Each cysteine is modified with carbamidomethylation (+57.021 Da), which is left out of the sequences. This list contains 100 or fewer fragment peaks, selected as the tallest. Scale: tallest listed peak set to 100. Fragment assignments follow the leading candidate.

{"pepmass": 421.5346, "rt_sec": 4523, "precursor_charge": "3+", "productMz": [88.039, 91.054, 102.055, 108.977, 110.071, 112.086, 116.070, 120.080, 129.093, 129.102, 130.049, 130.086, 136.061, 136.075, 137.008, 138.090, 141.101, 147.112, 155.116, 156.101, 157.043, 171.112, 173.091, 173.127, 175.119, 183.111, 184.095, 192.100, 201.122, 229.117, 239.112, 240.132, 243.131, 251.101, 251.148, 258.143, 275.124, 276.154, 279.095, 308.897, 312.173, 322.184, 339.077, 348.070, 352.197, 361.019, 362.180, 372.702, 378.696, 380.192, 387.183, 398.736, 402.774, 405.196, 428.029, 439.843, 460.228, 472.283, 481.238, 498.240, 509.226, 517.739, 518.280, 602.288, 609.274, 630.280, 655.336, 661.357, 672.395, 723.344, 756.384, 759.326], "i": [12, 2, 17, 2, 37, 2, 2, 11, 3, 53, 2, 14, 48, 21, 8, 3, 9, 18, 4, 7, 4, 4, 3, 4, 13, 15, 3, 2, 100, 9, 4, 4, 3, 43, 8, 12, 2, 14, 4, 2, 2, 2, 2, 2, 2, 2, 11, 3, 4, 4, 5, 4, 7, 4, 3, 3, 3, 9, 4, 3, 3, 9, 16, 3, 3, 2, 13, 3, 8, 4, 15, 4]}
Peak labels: 147.112: y1+ | 276.154: y2+ | 405.196: y3+ | 518.280: y4+ | 655.336: y5+ | 756.384: y6+ | 378.696: y6++ | 460.228: y7++ | 517.739: y8++ | 229.117: b2+ | 129.102: y1-H2O+ | 130.086: y1-NH3+ | 258.143: y2-H2O+ | 387.183: y3-H2O+ | 509.226: y8-NH3++ | 88.039: a1+ | 201.122: a2+ | 239.112: internal TH | 243.131: internal LE | 251.101: internal DY-CO | 251.148: internal HL | 279.095: internal DY | 352.197: internal THL | 362.180: internal HLE-H2O | 380.192: internal HLE | 481.238: internal THLE | 102.055: imm E | 110.071: imm H | 136.075: imm Y
First choice: DLDYTHLEEK - near certain
Formula: C55H83N13O21; Calculated monoisotopic mass: 1261.5826 Da; Precursor error: -0.5 ppm; Share of listed intensity explained: 67%; Bonds covered: 8 of 9; Protein: Early endosome antigen 1 (Eea1, A0A8I6AIN6); Residues: 462-471; Species: Rattus norvegicus; Observed mass: 1261.582 Da; Residues whose order the peaks leave open: D1-L2

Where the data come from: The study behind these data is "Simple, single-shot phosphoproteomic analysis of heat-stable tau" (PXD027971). The study covers Macaca mulatta and Rattus norvegicus. Cleaved with trypsin. Note that the instrument was Q Exactive.